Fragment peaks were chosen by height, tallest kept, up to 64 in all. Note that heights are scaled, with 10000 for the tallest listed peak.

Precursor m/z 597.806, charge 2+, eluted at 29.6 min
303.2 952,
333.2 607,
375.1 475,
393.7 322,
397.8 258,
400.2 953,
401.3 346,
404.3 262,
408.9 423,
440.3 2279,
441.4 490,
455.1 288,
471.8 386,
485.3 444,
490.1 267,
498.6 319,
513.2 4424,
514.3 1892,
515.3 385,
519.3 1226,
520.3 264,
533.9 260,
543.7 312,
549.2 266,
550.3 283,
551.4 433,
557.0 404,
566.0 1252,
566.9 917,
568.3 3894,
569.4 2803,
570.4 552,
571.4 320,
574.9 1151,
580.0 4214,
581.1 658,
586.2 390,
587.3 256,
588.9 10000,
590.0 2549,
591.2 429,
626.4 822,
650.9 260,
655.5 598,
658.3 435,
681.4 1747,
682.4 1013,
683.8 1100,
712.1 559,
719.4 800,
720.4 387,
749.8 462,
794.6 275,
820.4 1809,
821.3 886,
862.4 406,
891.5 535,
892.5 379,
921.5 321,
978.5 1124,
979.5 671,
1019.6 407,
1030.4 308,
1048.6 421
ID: unknown

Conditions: The analysed material came from Homo sapiens. Sample details: strain: JVM-3; material: cells; treatment: Siglec-7(R124A)-Fc binding-deficient control bait; extract: streptavidin pull-down of proximity-biotinylated proteins. Digestion of the proteins employed trypsin. MS2 spectra: CID, acquired on LTQ Orbitrap Elite. Low-resolution MS/MS; allow 0.5 m/z on fragment masses.